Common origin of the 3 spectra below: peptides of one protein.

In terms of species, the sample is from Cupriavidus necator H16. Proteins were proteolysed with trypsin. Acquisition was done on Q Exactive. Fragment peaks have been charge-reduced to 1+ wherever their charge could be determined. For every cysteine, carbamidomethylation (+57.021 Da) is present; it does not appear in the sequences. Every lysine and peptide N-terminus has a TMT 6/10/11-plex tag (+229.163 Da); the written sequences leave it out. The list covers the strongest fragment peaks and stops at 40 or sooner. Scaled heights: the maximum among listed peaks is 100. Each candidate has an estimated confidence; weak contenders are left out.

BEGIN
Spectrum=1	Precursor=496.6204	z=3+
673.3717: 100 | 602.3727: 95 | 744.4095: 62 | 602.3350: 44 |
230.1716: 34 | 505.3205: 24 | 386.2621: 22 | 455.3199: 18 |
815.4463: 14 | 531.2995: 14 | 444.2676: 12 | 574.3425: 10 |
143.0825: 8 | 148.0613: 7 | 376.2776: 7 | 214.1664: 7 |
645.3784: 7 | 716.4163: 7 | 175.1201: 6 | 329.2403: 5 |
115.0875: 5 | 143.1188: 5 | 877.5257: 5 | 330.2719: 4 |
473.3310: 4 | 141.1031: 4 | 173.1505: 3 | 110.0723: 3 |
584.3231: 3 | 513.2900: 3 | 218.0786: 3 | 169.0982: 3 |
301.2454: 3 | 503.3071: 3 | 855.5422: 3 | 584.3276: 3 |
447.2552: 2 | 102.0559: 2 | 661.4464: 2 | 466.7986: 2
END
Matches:
1. VDSAAAAAPKE - 99%
Peak labels: E immonium at 102.0559 | internal-AA-CO at 115.0875 | internal-AP-CO at 141.1031 | internal-AA at 143.0825 | y1+ at 148.0613 | internal-AP at 169.0982 | whole tag at 230.1716 | a1+ at 301.2454 | b1+ at 329.2403 | b2+ at 444.2676 | internal-PK at 455.3199 | a3+ at 503.3071 | y2+ at 505.3205 | b3-H2O+ at 513.2900 | b3+ at 531.2995 | a4+ at 574.3425 | b4-H2O+ at 584.3231 | b4+ at 602.3350 | y3+ at 602.3727 | a5+ at 645.3784 | b5+ at 673.3717 | a6+ at 716.4163 | b6+ at 744.4095 | b7+ at 815.4463

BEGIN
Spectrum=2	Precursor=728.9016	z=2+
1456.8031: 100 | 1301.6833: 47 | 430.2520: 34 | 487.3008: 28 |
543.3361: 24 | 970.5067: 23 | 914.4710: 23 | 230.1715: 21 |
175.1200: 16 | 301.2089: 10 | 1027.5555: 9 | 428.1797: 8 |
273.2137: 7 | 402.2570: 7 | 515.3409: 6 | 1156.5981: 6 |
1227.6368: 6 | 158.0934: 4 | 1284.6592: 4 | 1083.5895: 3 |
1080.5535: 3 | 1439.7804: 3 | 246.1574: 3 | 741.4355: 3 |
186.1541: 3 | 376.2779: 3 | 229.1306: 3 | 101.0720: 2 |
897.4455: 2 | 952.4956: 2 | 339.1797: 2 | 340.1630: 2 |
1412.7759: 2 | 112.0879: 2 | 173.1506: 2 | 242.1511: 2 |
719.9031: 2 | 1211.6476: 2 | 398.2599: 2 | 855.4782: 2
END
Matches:
1. AELPTNDIQAR - 99%
Peak labels: Q immonium at 101.0720 | R-NH3 immonium at 112.0879 | y1-NH3+ at 158.0934 | y1+ at 175.1200 | y2-NH3+ at 229.1306 | whole tag at 230.1715 | internal-IQ at 242.1511 | y2+ at 246.1574 | a1+ at 273.2137 | b1+ at 301.2089 | a2+ at 402.2570 | internal-PTND at 428.1797 | b2+ at 430.2520 | y4+ at 487.3008 | a3+ at 515.3409 | b3+ at 543.3361 | precursor-H2O++ at 719.9031 | b5+ at 741.4355 | b6+ at 855.4782 | y8-NH3+ at 897.4455 | y8+ at 914.4710 | b7-H2O+ at 952.4956 | b7+ at 970.5067 | y9+ at 1027.5555 | b8+ at 1083.5895 | y10+ at 1156.5981 | b9+ at 1211.6476 | precursor+ at 1456.8031

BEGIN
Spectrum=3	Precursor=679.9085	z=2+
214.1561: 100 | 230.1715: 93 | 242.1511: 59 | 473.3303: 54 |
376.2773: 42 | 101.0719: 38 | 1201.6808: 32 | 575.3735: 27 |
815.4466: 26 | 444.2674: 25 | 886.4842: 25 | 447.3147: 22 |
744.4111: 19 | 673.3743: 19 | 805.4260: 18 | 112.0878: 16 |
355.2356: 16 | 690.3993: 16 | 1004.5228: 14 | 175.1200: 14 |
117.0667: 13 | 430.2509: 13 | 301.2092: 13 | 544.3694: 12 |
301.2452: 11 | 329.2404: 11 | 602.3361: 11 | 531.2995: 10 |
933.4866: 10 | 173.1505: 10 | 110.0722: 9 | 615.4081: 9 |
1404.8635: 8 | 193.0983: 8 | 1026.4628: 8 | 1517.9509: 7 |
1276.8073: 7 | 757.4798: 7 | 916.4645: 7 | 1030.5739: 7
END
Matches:
1. VDSAAAAAPK - 99%
Peak labels: whole tag at 230.1715 | a1+ at 301.2452 | b1+ at 329.2404 | y1+ at 376.2773 | b2+ at 444.2674 | y2+ at 473.3303 | b3+ at 531.2995 | y3+ at 544.3694 | b4+ at 602.3361 | y4+ at 615.4081 | b5+ at 673.3743 | b6+ at 744.4111 | y6+ at 757.4798 | b7+ at 815.4466 | b8+ at 886.4842 | y9+ at 1030.5739

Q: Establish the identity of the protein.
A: Cbb3-type cytochrome oxidase, monoheme subunit II (ccoO, Q0K9A7).

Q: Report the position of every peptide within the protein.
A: AELPTNDIQAR (152-162), VDSAAAAAPK (210-219), VDSAAAAAPKE (210-220).

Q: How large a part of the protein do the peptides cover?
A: The sequence coverage is 22 of 220 residues, equal to 10%.